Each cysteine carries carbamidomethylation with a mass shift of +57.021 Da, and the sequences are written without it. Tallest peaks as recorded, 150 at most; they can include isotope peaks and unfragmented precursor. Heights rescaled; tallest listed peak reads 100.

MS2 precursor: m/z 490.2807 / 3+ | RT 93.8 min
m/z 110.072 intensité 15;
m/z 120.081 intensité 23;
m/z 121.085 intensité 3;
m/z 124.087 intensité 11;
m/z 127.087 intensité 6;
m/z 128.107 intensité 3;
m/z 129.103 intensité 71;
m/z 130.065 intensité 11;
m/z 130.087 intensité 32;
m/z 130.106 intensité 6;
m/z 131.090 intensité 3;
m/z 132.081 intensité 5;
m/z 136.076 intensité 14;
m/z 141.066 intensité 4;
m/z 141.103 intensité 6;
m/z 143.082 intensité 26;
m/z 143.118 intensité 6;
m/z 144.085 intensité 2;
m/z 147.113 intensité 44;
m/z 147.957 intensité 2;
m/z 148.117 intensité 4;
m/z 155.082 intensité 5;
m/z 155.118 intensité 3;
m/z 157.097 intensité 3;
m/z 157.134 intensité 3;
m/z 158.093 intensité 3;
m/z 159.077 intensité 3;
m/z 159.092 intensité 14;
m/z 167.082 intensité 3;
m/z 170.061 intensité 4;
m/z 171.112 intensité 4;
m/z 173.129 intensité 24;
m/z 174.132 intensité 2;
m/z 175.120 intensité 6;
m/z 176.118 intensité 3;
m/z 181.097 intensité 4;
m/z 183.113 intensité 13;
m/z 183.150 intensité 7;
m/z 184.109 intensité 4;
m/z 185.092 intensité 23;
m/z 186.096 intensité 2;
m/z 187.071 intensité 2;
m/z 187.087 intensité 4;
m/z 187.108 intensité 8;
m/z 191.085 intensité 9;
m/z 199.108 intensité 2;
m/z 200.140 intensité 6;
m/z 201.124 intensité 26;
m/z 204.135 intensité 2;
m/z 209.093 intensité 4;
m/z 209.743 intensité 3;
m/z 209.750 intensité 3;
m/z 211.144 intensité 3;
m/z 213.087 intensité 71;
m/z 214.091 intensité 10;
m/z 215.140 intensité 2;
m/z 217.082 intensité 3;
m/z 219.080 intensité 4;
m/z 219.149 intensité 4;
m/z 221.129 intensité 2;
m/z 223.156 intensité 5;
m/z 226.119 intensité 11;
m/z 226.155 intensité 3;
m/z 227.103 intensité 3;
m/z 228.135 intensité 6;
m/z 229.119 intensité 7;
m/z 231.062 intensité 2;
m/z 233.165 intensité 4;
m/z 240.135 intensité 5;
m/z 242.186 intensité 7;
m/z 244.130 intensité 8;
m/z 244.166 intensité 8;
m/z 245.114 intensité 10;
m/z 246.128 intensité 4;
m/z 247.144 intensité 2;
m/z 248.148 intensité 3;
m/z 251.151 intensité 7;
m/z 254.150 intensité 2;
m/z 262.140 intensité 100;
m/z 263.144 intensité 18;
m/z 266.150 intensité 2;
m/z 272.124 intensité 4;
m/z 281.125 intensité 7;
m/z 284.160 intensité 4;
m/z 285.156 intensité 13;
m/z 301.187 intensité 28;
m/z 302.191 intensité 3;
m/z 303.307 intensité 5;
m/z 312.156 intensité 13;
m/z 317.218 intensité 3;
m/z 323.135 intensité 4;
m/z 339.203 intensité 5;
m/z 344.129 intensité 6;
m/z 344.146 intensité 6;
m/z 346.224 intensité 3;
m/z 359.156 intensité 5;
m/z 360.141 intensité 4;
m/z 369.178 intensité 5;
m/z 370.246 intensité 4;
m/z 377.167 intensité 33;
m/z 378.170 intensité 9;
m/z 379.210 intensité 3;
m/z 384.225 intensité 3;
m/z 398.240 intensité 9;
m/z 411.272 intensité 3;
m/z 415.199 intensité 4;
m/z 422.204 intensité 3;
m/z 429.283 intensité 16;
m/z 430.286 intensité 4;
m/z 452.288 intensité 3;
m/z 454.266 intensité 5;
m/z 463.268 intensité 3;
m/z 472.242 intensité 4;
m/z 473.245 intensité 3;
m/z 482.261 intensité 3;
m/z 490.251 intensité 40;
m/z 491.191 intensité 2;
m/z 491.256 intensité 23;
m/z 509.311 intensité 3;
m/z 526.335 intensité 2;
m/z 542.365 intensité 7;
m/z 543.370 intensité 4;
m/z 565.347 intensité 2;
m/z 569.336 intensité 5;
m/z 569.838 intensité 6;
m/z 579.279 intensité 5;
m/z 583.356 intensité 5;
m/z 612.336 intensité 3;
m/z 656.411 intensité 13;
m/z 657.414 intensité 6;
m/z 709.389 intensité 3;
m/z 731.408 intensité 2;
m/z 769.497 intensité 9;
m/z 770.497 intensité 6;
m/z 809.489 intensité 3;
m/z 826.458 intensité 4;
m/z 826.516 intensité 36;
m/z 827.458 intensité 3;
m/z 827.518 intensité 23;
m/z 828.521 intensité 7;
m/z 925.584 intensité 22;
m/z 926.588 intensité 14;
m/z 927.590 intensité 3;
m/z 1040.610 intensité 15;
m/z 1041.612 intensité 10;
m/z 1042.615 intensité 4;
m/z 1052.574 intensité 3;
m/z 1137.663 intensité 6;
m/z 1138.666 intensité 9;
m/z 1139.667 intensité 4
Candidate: ISMPDVGLNLKGPK (0.99)
Mods: none
Elemental formula: C65H113N17O19S
Precursor error: +5.7 ppm
Cleavages seen: 12 of 13
Source protein: AHNAK nucleoprotein (Ahnak, E9Q616)
Location: 1698-1711
Protein's organism: Mus musculus
Measured neutral mass: 1467.820 Da
Residues whose order the peaks leave open: I1-S2
Fragment annotation: 129.103 y1-H2O, 130.087 y1-NH3, 130.106 y1-H2O M+1, 131.090 y1-NH3 M+1, 147.113 y1, 148.117 y1 M+1, 173.129 a2, 174.132 a2 M+1, 183.113 b2-H2O, 201.124 b2, 226.155 y2-H2O, 244.166 y2, 272.124 internal DVG, 284.160 y3-NH3, 285.156 internal GLN, 301.187 y3, 302.191 y3 M+1, 312.156 internal PDV, 344.129 internal MPD, 369.178 internal PDVG, 384.225 internal VGLN, 398.240 internal GLNL, 411.272 y4-H2O, 429.283 y4, 430.286 y4 M+1, 482.261 internal PDVGL, 542.365 y5, 543.370 y5 M+1, 569.336 y11^2, 569.838 y11^2 M+1, 656.411 y6, 657.414 y6 M+1, 769.497 y7, 770.497 y7 M+1, 809.489 y8-NH3, 826.516 y8, 827.518 y8 M+1, 828.521 y8 M+2, 925.584 y9, 926.588 y9 M+1, 927.590 y9 M+2, 1040.610 y10, 1041.612 y10 M+1, 1042.615 y10 M+2, 1137.663 y11, 1138.666 y11 M+1, 1139.667 y11 M+2

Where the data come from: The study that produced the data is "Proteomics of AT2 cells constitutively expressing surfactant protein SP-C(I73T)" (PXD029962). Taxonomy: Mus musculus. Sample conditions: strain: C57BL/6J; material: isolated lung alveolar type 2 cells; genotype: Sftpc I73T knock-in (I73T/CreERT). enzyme=trypsin. Instrument = Q Exactive HF; fragmentation = HCD.